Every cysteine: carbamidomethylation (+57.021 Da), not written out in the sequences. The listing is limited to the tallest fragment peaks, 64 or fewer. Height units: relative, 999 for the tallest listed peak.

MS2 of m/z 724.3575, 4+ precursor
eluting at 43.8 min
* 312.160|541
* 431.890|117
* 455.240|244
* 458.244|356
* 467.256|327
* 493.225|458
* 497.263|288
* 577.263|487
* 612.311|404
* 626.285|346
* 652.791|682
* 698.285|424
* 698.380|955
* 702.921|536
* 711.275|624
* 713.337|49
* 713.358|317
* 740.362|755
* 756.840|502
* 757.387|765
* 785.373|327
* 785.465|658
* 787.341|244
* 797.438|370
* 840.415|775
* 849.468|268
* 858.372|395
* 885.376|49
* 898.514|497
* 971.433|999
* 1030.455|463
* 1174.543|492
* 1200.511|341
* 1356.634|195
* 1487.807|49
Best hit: IMNVIGEPVDEQGPIECSEVWSIHR, probable, 90%
PTMs: only the fixed ones
Monoisotopic mass: 2893.3739 Da
Precursor mass error: +9.3 ppm
Matched intensity: 37%
Bond coverage: 6 of 24
Species: Chlamydomonas reinhardtii
Neutral mass: 2893.401 Da
Order taken from the database: I1-V4, I5-E7, P8-V9, D10-Q12, G13-E19, W21-R25
Assignments:
455.24 y(7)-NH3++
458.24 b(4)
698.38 y(5)
713.34 y(18)+++
740.36 b(7)-NH3
757.39 b(7)
785.37 y(13)++
797.44 y(6)
840.42 y(14)-H2O++
971.43 y(16)++

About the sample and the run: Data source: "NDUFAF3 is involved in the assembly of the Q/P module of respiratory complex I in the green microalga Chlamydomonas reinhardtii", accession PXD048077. The specimen is from Chlamydomonas reinhardtii. Sample conditions: material: purified mitochondria; extract: immunoprecipitation eluate. Protease for the digest: trypsin. Acquisition was done on Q Exactive.